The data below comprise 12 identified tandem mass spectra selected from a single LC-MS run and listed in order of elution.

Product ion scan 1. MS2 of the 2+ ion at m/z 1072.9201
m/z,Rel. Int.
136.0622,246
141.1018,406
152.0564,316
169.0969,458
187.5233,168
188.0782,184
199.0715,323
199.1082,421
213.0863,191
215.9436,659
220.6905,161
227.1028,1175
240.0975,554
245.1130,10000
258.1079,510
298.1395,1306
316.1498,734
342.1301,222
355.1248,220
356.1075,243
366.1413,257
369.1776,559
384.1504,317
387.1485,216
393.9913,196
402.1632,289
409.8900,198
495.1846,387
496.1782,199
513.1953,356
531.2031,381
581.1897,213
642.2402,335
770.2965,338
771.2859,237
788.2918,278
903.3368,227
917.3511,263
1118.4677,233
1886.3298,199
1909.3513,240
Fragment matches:
141.1018	internal AP-CO
169.0969	internal AP
213.0863	internal DP
227.1028	y2-H2O+
240.0975	b2-H2O+
245.1130	y2+
258.1079	b2+
298.1395	y3-H2O+
316.1498	y3+
342.1301	internal DPE
369.1776	y4-H2O+
384.1504	b4-H2O+
387.1485	internal EQE
402.1632	b4+
513.1953	b5-H2O+
531.2031	b5+
642.2402	b6-NH3+
770.2965	b7-H2O+
917.3511	b8+
Sequences that fit:
  EQGSEQEEQDEQDPEAAPE (0.90)

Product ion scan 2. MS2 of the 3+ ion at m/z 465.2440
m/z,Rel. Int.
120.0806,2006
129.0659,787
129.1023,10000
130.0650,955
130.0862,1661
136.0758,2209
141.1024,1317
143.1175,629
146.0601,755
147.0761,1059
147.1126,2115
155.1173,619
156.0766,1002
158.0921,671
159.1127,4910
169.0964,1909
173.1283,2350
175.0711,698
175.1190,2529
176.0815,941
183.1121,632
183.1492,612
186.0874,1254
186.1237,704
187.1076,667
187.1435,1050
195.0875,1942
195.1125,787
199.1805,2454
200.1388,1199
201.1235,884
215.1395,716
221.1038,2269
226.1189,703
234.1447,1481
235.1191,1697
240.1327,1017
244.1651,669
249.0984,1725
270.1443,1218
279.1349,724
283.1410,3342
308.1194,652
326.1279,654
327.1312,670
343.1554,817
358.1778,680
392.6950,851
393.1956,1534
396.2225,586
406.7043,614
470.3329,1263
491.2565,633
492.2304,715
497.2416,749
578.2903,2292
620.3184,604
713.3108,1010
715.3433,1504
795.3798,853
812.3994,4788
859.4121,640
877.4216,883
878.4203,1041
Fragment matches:
158.0921	y1-NH3+
159.1127	a2+
169.0964	b2-H2O+
175.1190	y1+
187.1076	b2+
283.1410	internal PAN
358.1778	y6++
396.2225	internal PANL
406.7043	y7++
491.2565	y4+
578.2903	y5+
715.3433	y6+
795.3798	y7-NH3+
812.3994	y7+
Sequences that fit:
  SVPANLPHSTNTR (0.99)

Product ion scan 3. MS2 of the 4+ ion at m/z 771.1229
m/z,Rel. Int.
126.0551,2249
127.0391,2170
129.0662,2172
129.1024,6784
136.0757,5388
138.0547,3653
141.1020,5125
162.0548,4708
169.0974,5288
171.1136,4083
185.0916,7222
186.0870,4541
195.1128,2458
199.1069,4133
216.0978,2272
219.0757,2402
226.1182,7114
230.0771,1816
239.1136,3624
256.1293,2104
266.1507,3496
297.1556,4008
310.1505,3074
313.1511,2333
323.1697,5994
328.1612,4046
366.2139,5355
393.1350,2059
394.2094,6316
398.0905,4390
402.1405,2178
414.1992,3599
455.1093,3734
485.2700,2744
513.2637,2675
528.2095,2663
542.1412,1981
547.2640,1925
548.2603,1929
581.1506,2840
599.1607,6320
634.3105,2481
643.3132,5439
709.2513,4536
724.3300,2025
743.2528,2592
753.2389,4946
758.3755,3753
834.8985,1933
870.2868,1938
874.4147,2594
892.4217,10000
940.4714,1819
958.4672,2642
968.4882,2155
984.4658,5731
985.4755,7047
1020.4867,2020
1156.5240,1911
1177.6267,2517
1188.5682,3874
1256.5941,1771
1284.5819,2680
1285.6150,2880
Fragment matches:
171.1136	a2+
199.1069	b2+
226.1182	internal PAG
266.1507	internal PPA
297.1556	internal PAGA
310.1505	y3-H2O+
313.1511	internal PSQ
323.1697	internal QPP
328.1612	y3+
394.2094	internal QPPA
414.1992	b4+
485.2700	a5+
513.2637	b5+
548.2603	y5-H2O+
634.3105	y14-H2O++
643.3132	y14++
724.3300	y7+
834.8985	b17++
874.4147	y9-H2O+
892.4217	y9+
985.4755	b9+
1020.4867	y11+
1188.5682	y13+
1285.6150	y14+
Sequences that fit:
  TPSQVSNDRPGSSLGQGQPPAGAPAASHTHTA (0.90)

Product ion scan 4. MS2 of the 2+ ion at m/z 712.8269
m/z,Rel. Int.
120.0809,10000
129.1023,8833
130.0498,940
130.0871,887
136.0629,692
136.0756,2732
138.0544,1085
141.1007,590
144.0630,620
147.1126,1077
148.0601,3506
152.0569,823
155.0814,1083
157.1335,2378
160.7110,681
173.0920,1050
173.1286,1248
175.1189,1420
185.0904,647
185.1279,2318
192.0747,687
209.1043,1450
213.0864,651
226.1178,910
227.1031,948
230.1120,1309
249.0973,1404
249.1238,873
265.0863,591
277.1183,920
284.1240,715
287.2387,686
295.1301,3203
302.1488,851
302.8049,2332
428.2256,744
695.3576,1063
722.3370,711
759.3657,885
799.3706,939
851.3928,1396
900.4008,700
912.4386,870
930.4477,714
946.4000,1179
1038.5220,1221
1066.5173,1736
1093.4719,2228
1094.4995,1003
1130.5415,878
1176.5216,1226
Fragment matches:
120.0809	immonium F
130.0498	y1-H2O+
148.0601	y1+
157.1335	a2+
185.1279	b2+
277.1183	y2-H2O+
295.1301	y2+
428.2256	internal ERAA
722.3370	y6+
851.3928	y7+
912.4386	b8-H2O+
930.4477	b8+
1093.4719	y9+
1130.5415	b10+
1176.5216	y10-CH4SO+
Sequences that fit:
  LAM(+15.99)NQERAAEFE (0.99)

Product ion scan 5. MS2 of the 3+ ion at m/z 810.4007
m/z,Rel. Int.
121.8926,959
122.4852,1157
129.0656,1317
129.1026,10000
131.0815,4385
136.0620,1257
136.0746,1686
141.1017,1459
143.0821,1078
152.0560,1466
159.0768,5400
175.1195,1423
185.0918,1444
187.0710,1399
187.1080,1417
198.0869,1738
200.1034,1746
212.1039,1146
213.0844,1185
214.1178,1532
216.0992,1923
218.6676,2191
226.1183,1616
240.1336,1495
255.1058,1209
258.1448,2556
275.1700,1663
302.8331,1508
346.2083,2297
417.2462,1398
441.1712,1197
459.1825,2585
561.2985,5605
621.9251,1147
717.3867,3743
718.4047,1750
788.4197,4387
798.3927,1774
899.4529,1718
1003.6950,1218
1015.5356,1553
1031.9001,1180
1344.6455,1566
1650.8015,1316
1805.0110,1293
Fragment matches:
129.1026	y1-H2O+
131.0815	a2+
159.0768	b2+
198.0869	internal TGG-H2O
214.1178	internal GVG
216.0992	internal TGG
258.1448	y2-NH3+
275.1700	y2+
346.2083	y3+
417.2462	y4+
561.2985	y6+
717.3867	y8+
788.4197	y9+
899.4529	y10-NH3+
1015.5356	y11+
Sequences that fit:
  SATGGQDPATAKDVDVQAGVGSAAQK (0.90)

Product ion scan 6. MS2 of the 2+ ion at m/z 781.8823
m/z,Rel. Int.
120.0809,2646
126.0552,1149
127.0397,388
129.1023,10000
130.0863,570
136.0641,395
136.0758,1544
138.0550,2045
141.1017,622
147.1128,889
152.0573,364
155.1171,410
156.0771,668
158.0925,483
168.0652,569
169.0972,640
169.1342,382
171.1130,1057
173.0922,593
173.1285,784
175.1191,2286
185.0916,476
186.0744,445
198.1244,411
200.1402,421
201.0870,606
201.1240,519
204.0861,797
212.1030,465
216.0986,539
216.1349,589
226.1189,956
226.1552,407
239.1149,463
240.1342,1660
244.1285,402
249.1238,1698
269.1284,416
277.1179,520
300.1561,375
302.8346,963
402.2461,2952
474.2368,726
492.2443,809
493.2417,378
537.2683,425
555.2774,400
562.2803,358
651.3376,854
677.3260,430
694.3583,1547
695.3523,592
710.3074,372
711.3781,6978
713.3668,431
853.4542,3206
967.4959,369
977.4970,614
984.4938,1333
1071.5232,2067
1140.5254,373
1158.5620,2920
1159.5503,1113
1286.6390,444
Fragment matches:
120.0809	immonium F
141.1017	internal AP-CO
158.0925	y1-NH3+
169.0972	internal AP
175.1191	y1+
198.1244	internal KS-H2O
216.1349	internal KS
240.1342	internal AAP
249.1238	a2+
277.1179	b2+
402.2461	y3+
474.2368	b4-H2O+
492.2443	b4+
537.2683	internal PPDNL
694.3583	y6-NH3+
711.3781	y6+
853.4542	y8+
984.4938	y9+
1071.5232	y10+
1158.5620	y11+
Sequences that fit:
  FEKSSMAAPPDNLR (0.99)

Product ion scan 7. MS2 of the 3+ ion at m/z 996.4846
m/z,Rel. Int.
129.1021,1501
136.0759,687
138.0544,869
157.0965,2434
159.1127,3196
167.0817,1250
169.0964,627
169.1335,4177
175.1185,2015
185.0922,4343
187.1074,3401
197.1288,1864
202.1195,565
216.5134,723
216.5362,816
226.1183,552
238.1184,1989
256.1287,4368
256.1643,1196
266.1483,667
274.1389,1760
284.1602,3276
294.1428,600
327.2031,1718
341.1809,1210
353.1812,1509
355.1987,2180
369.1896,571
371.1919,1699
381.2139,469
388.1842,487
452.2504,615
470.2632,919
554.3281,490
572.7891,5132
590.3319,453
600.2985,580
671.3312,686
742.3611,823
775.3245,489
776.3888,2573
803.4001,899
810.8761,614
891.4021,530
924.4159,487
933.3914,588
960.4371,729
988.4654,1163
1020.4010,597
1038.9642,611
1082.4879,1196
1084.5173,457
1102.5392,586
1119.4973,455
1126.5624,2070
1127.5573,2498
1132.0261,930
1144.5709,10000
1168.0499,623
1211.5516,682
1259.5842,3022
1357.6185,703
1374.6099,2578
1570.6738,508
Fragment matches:
157.0965	internal SP-CO
159.1127	a2+
167.0817	internal SP-H2O
169.0964	b2-H2O+
169.1335	internal PV-CO
175.1185	y1+
185.0922	internal SP
187.1074	b2+
197.1288	internal PV
256.1287	b3-H2O+
266.1483	internal VSP-H2O
274.1389	b3+
284.1602	internal VSP
353.1812	b4-H2O+
355.1987	internal VPSA
369.1896	internal DPR
371.1919	b4+
381.2139	internal SPVP
388.1842	internal ASQT
452.2504	b5-H2O+
470.2632	b5+
572.7891	y10++
590.3319	y5+
776.3888	y7+
891.4021	y8+
924.4159	y17++
1038.9642	y20++
1082.4879	y21++
1126.5624	y10-H2O+
1127.5573	y10-NH3+
1132.0261	y22++
1144.5709	y10+
1259.5842	y11+
Sequences that fit:
  SVSPVPSAVSSAAASQTSNDPRDGESQVTR (0.90)

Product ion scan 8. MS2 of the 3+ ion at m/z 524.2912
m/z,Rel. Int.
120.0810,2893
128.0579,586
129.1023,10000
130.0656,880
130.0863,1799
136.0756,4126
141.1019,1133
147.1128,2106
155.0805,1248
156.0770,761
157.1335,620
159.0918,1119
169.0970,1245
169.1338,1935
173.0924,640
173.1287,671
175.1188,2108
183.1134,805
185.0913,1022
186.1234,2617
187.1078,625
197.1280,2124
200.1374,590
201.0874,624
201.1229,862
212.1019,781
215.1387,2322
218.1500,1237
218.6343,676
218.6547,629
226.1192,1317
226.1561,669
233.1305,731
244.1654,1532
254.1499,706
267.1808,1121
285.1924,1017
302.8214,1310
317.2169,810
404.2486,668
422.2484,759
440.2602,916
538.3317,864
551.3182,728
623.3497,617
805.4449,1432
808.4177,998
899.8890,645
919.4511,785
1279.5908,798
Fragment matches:
120.0810	immonium F
129.1023	y1-H2O+
130.0863	y1-NH3+
147.1128	y1+
169.0970	b2-NH3+
183.1134	b4-NH3++
186.1234	b2+
200.1374	y2-H2O+
201.1229	y2-NH3+
218.1500	y2+
254.1499	internal PVG
267.1808	b3-H2O+
285.1924	b3+
317.2169	y3+
404.2486	y4+
538.3317	b6+
551.3182	y5+
808.4177	y8+
919.4511	y9-NH3+
Sequences that fit:
  GKVPVGPQGAEFSVAK (0.99)

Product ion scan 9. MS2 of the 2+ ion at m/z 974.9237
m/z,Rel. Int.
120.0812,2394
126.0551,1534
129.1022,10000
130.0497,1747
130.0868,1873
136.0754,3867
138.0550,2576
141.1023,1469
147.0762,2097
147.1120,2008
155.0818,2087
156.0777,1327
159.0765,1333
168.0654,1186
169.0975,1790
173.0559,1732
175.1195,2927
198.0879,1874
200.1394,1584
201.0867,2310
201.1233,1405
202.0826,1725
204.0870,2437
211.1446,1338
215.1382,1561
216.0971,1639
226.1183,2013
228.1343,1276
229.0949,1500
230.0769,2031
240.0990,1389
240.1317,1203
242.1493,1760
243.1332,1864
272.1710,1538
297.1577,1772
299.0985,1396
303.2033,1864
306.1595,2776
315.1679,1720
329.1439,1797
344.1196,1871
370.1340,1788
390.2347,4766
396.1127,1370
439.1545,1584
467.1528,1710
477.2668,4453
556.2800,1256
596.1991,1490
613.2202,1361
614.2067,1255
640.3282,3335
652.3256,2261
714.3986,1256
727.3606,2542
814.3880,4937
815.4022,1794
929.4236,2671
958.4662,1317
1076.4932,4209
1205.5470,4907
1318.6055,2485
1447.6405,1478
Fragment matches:
120.0812	immonium F
129.1022	y1-H2O+
130.0868	y1-NH3+
136.0754	immonium Y
147.1120	y1+
159.0765	internal SA
173.0559	b2+
201.0867	internal AE
202.0826	a3+
215.1382	internal EI-CO
229.0949	internal GGN
230.0769	b3+
243.1332	internal EI
303.2033	y3+
344.1196	b4+
390.2347	y4+
477.2668	y5+
613.2202	b7-H2O+
614.2067	b7-NH3+
640.3282	y6+
727.3606	y7+
814.3880	y8+
929.4236	y9+
1076.4932	y10+
1205.5470	y11+
1318.6055	y12+
1447.6405	y13+
Sequences that fit:
  DGGNSAEIEFDSSYSSGVK (0.99)

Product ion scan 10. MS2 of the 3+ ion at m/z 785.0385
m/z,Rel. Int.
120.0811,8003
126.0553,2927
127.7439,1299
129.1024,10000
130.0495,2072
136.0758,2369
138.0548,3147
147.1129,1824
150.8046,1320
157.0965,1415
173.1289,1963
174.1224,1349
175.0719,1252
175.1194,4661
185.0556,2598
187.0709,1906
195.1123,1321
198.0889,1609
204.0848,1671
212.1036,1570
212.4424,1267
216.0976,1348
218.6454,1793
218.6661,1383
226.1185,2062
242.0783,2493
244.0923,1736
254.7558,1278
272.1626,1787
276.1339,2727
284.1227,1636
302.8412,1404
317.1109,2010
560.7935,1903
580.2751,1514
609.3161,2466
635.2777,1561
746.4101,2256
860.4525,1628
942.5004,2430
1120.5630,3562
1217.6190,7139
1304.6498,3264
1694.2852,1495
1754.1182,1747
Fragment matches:
120.0811	immonium F
136.0758	immonium Y
175.0719	a2+
175.1194	y1+
185.0556	b2-H2O+
187.0709	internal GE
195.1123	internal PP
216.0976	internal QS
242.0783	b3-H2O+
244.0923	internal GGE
276.1339	internal FQ
317.1109	b4+
560.7935	y9++
609.3161	y10++
746.4101	y6+
860.4525	y7+
1120.5630	y9+
1217.6190	y10+
1304.6498	y11+
Sequences that fit:
  DSGGEGTGLFQSPPYNSKQLDR (0.90)

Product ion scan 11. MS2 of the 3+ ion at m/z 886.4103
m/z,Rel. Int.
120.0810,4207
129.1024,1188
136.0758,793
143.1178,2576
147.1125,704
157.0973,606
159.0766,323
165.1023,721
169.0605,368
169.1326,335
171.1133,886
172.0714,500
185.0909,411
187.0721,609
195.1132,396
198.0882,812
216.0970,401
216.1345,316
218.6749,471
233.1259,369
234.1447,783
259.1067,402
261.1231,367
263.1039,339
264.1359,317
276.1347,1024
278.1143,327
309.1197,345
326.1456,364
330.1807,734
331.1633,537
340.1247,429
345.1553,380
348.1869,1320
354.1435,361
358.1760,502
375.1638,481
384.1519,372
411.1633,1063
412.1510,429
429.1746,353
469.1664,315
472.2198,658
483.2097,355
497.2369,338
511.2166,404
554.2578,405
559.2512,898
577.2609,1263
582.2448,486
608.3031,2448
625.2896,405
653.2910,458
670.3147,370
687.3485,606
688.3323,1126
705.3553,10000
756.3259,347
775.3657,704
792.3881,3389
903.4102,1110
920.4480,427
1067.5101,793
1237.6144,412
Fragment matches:
120.0810	immonium F
129.1024	y1-H2O+
136.0758	immonium Y
143.1178	a2+
147.1125	y1+
157.0973	internal SP-CO
159.0766	internal GT
169.0605	internal EG-H2O
171.1133	b2+
172.0714	internal GN
185.0909	internal SP
187.0721	internal EG
195.1132	internal PP
198.0882	internal QS-H2O
216.0970	internal QS
216.1345	y2-H2O+
233.1259	internal PY-CO
234.1447	y2+
261.1231	internal PY
263.1039	internal FD
276.1347	internal FQ
278.1143	internal YN
330.1807	y3-H2O+
331.1633	y3-NH3+
348.1869	y3+
358.1760	internal PPY
375.1638	internal PYN
472.2198	internal PPYN
511.2166	b6-NH3+
559.2512	internal PPYNS
608.3031	y5+
653.2910	b8-NH3+
670.3147	b8+
687.3485	y6-H2O+
688.3323	y6-NH3+
705.3553	y6+
775.3657	y7-NH3+
792.3881	y7+
920.4480	y8+
1067.5101	y9+
1237.6144	y11+
Sequences that fit:
  GIEGGNAAFDSGGEGTGLFQSPPYNSK (0.90)

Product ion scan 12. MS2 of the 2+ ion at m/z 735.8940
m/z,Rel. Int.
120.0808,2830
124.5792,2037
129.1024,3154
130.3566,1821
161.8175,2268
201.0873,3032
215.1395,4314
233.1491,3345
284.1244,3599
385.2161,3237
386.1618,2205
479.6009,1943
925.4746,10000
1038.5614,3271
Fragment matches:
201.0873	internal AE
215.1395	y2-H2O+
233.1491	y2+
284.1244	internal PAD
385.2161	b4+
925.4746	b10+
1038.5614	b11+
Sequences that fit:
  KAANPADSLGLAELT (0.90)

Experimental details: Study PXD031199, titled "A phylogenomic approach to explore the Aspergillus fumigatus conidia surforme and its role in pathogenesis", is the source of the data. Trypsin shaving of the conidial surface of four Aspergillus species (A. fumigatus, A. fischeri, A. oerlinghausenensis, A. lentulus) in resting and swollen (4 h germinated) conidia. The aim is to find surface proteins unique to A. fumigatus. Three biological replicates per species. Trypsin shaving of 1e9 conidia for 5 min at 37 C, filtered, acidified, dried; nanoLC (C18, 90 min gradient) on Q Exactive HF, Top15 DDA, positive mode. Recorded for this sample: material: conidial surface peptides (trypsin shaving); medium: potato dextrose agar. Digest: trypsin. Which instrument? Q Exactive HF.